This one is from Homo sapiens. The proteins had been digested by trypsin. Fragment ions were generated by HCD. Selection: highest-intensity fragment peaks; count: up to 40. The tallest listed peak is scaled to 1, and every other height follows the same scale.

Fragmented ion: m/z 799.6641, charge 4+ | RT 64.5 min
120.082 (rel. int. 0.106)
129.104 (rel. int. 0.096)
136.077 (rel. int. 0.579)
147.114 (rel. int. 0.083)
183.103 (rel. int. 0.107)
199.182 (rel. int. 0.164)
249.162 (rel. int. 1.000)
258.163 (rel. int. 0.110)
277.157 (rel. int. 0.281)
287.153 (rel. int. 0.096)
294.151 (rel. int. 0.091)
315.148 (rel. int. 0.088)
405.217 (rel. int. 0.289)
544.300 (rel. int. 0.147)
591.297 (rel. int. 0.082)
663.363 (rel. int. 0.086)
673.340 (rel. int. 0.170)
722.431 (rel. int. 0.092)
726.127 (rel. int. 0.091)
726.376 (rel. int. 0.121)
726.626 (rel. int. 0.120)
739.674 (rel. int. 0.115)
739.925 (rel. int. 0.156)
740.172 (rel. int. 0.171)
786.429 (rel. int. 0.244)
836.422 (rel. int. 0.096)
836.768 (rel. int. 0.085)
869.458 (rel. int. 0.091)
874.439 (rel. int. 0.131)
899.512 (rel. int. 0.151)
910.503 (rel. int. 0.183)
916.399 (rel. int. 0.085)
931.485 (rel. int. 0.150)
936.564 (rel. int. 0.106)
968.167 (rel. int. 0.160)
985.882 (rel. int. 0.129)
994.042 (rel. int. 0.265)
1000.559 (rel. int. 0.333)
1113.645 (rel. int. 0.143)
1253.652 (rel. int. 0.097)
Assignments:
- a2, 249.162
- imm(Y), 136.077
- y8, 1000.559
- b3, 405.217
- b2, 277.157
- y16^2, 994.042
- y6, 786.429
- y5, 673.340
- b23^3, 968.167
- y7, 899.512
- y4, 544.300
- y9, 1113.645
- imm(F), 120.082
- y8-64, 936.564
- y20^2, 1253.652
- int. QW-28, 287.153
- y1-18, 129.104
- y6-64, 722.431
- y2, 294.151
- int. QW, 315.148
- y1, 147.114
- b4, 591.297
Putative peptide: YIQWVEENFPENKEYLITLLEHLM[Oxidation]K - 99%
Calculated mass: 3194.5998 Da
Precursor mass error: +8.6 ppm
Bonds covered: 13 of 24
Protein match: Mitotic checkpoint serine/threonine-protein kinase BUB1 (BUB1, O43683)
Position in protein: 30-54
Protein's organism: Homo sapiens
Neutral mass: 3194.627 Da